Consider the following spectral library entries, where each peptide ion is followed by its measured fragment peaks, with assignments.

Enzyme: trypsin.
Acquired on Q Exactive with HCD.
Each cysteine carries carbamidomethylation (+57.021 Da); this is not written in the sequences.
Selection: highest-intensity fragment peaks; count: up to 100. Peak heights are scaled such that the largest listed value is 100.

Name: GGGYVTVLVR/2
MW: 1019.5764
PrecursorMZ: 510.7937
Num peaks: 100
72.081 19 imm. V
74.061 1 imm. T
76.273 4
84.045 4
84.081 5
86.097 37 imm. L/I
87.056 4 a2
96.770 1
96.776 3
101.071 3
102.055 5
110.071 3
115.050 5 b2
115.086 1
120.080 13
127.050 5
127.086 2
129.102 8
130.065 3
130.086 1
136.075 76 imm. Y
143.117 3
147.112 4
155.081 2
157.133 4
158.090 1 y1-NH3
169.096 2
169.133 5
171.112 1
172.071 11 b3
173.128 4 int. VT-CO
175.118 19 y1
182.080 1
183.148 1
185.127 2
185.164 7 int. VL-CO
193.096 18 int. GY-CO
197.128 3
201.122 8 int. VT
211.143 1
213.159 2 int. VL
214.117 2
221.091 6 int. GY
226.117 3
233.091 4
233.165 7
235.143 6 int. YV-CO
244.164 4
257.159 1 y2-NH3
261.157 1
263.138 3 int. YV
271.139 1
274.186 10 y2
275.138 3
278.113 3 int. GGY
289.128 2
290.111 1
303.175 2
307.138 57 a4
327.130 2
335.132 19 b4
343.732 1 y6++
346.180 5
348.201 3
361.185 5
370.243 2 y3-NH3
374.212 5
387.269 15 y3
389.180 6
394.709 8
405.756 13
406.155 1
406.206 19 a5
424.203 1
430.263 1
434.203 5 b5
474.267 3
486.337 23 y4
500.207 1
501.788 3 parent-H2O++
514.222 1
517.233 1 b6-H2O
543.352 1
574.327 5
587.384 100 y5
588.298 1
594.301 1
614.381 7
616.302 1 b7-H2O
635.803 8
646.313 2
668.434 3
686.452 74 y6
686.558 1
691.347 1
702.381 4
713.451 3
810.503 5
849.515 4 y7
906.526 3
Confidence: 0.99

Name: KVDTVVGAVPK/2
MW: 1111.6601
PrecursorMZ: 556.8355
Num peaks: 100
84.045 2
84.076 2
84.081 48 imm. K-NH3
84.086 2
86.072 1
86.097 15
87.079 4
96.774 6
101.071 4
101.108 8 a1
110.071 6
115.086 4
129.102 94 y1-H2O
129.111 2
130.086 2 y1-NH3
143.081 2
143.117 8 int. AV-CO
147.112 13 y1
171.112 5 int. AV
175.118 8
183.149 9
199.107 2
200.102 6
200.174 2 a2
201.122 2 int. TV
211.143 2 b2-NH3
215.137 2
226.154 16 y2-H2O
227.138 2 y2-NH3
228.134 7 int. VGA
228.168 8 b2
242.185 2
244.138 2
244.145 2
244.164 100 y2
244.190 2
254.112 2
258.107 7
271.138 2
272.169 6
274.186 2
279.132 2
285.156 4
299.170 2
327.202 2 int. VVGA
329.144 6
343.196 10 b3
343.233 4 y3
364.723 4
400.217 5
414.266 2 y4
415.218 5 int. VDTV
427.226 2
428.211 4
440.174 2
442.277 1
454.681 2
455.723 5
457.201 2
458.750 4
471.290 9 y5
471.770 2
482.698 2
485.232 2
488.182 4
497.189 6
503.195 2
511.246 2
512.207 6
525.269 2
528.272 4
538.262 7
539.256 1
543.267 9
547.829 5 parent-H2O++
548.324 19 parent-NH3++
549.947 2
570.358 10 y6
585.297 2
624.340 2
642.348 10
669.421 2 y7
719.878 2
728.420 2
742.436 2
752.429 2 b8-H2O
756.380 2
770.446 19
776.886 4
813.389 1
819.443 2
824.486 2
841.508 6 a9
845.407 4
851.488 5 b9-H2O
869.505 32 b9
884.423 1
885.499 34 y9
910.445 2
984.565 18 y10
Confidence: 0.99